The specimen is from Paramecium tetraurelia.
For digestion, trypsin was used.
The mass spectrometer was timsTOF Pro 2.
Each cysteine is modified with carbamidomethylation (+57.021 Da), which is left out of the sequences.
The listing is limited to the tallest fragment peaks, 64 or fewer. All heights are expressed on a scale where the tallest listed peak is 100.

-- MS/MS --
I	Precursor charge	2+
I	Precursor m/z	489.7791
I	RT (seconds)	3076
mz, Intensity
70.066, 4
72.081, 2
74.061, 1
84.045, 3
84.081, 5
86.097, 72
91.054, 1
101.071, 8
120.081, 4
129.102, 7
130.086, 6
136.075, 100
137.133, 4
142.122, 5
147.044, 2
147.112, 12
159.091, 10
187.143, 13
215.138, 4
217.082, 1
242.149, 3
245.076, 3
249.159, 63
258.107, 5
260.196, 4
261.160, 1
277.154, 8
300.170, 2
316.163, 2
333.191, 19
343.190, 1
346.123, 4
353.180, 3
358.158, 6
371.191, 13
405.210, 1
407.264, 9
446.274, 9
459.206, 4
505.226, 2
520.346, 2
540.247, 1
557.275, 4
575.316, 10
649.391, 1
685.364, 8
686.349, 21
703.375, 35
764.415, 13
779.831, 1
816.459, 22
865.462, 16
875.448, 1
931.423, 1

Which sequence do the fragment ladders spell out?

Given a precursor m/z of 489.7791 and a charge of 2+, the neutral mass equals 977.544 Da.

From a start of water plus a proton (19.018), the y ions read from the C-terminal end:
y1 147.112: +128.094 = K
y2 260.196: +113.084 = L/I
y3 407.264: +147.068 = F
y4 520.346: +113.082 = L/I
y5 649.391: +129.045 = E
y6 764.415: +115.024 = D
y7 865.462: +101.047 = T
Step from the last y ion to MH+: 113.09 = L/I

The b series goes from the N-terminus, and its starting value is a proton (1.007):
b2 215.138: +214.131 = a gap that may be L/I + T (this step gives no order)
b4 459.206: +244.068 = a gap that may be D + E (this step gives no order)

The matched peptide reads ITDEIFLK and has a calculated mass of 977.543 Da. The mass differences alone cannot distinguish L from I.

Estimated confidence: 99%
Fragment ions:
| m/z | ion |
|---|---|
| 86.097 | L/I immonium |
| 865.462 | y7 |
| 764.415 | y6 |
| 187.143 | a2 |
| 147.112 | y1 |
| 407.264 | y3 |
| 129.102 | y1-18 |
| 130.086 | y1-17 |
| 358.158 | int. DEI |
| 84.081 | K-17 immonium |
| 215.138 | b2 |
| 346.123 | int. TDE |
| 120.081 | F immonium |
| 459.206 | b4 |
| 260.196 | y2 |
| 84.045 | E-18 immonium |
| 505.226 | int. DEIF |
| 520.346 | y4 |
| 649.391 | y5 |
| 74.061 | T immonium |
Probable second peptide in the scan: YLQELWK/2 at m/z 490.27, with b2 277.154, y2 333.191, b3 405.210, y3 446.274, y4 575.316, y5 703.375, y6 816.459